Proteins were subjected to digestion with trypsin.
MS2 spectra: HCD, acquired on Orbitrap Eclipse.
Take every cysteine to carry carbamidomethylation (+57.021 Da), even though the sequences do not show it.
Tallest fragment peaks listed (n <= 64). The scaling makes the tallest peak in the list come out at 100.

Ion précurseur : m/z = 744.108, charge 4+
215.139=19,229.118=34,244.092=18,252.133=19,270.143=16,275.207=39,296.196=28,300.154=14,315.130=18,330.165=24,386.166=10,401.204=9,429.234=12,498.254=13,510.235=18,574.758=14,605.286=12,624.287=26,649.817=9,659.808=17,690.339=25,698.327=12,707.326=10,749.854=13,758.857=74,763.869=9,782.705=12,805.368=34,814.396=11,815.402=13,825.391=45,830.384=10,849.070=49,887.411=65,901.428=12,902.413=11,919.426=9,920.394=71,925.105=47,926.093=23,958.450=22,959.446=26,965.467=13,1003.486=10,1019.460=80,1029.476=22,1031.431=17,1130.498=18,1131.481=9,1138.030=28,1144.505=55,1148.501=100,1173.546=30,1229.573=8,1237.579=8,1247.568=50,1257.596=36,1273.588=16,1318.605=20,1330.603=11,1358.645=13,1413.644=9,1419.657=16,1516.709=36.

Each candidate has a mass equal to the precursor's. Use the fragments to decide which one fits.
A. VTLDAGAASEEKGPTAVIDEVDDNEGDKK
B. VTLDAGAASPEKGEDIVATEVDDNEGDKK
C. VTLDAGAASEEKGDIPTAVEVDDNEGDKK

Candidate C: VTLDAGAASEEKGDIPTAVEVDDNEGDKK.

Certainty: 0.99
Annotated peaks:
1148.501	y10
1019.460	y9
758.857	y14(2+)
920.394	y8
887.411	y26(3+)
1247.568	y11
849.070	y25(3+)
925.105	y27(3+)
825.391	y24(3+)
275.207	y2
1516.709	y14
805.368	y7
229.118	int LD
1173.546	y22(2+)
296.196	b3-H2O
1138.030	y21(2+)
624.287	y11(2+)
690.339	y6
330.165	int TLD
1318.605	y12
252.133	int PTA-H2O
215.139	int TL
1130.498	y10-H2O
510.235	y9(2+)
315.130	int DAGA
244.092	int NE
659.808	y12(2+)
270.143	int PTA
1419.657	y13
574.758	y10(2+)
300.154	int LDA
965.467	y18(2+)
815.402	y15(2+)
498.254	int PTAVE
749.854	y14-H2O(2+)
429.234	b4
782.705	y22(3+)
901.428	y17(2+)
1330.603	y26(2+)
1131.481	y10-NH3
401.204	int TLDA
1229.573	y11-H2O
1237.579	y24(2+)